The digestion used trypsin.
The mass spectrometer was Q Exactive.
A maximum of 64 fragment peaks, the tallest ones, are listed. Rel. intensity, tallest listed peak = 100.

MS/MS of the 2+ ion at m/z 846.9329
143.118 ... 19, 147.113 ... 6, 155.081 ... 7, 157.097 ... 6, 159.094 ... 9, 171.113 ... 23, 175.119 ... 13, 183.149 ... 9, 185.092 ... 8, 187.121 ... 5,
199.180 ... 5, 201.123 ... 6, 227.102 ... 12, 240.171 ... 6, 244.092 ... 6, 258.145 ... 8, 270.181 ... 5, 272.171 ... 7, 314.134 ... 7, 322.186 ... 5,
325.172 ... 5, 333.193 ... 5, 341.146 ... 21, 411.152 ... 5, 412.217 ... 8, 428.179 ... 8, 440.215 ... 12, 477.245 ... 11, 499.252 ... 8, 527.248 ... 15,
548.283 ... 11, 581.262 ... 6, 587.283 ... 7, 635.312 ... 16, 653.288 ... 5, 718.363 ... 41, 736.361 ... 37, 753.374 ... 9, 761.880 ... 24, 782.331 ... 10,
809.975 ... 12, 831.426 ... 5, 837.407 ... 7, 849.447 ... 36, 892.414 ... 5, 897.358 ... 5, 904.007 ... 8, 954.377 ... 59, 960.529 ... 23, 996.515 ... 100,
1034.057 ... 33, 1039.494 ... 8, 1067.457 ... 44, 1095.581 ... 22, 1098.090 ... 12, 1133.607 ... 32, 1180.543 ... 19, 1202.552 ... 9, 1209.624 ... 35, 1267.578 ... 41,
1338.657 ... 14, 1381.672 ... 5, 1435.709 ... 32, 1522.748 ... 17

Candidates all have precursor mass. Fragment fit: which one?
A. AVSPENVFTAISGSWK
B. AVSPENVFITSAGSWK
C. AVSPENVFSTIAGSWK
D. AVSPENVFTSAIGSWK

B fits best.

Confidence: 99%
Interpreted peaks: 996.515 y9, 718.363 y13 2+, 736.361 y7, 849.447 y8, 1209.624 y11, 1435.709 y13, 761.880 y14 2+, 171.113 b2, 1095.581 y10, 341.146 PEN internal, 143.118 a2, 1522.748 y14, 635.312 y6, 1338.657 y12, 440.215 PENV internal, 227.102 PE internal, 477.245 y4, 548.283 y5, 159.094 Imm-W, 753.374 y14-NH3 2+, 185.092 SP internal, 428.179 SPEN internal, 258.145 b3, 314.134 SPE internal, 587.283 PENVF internal, 147.113 y1, 581.262 b6-NH3, 244.092 EN internal, 157.097 SP-CO internal, 333.193 y2, 831.426 y8-H2O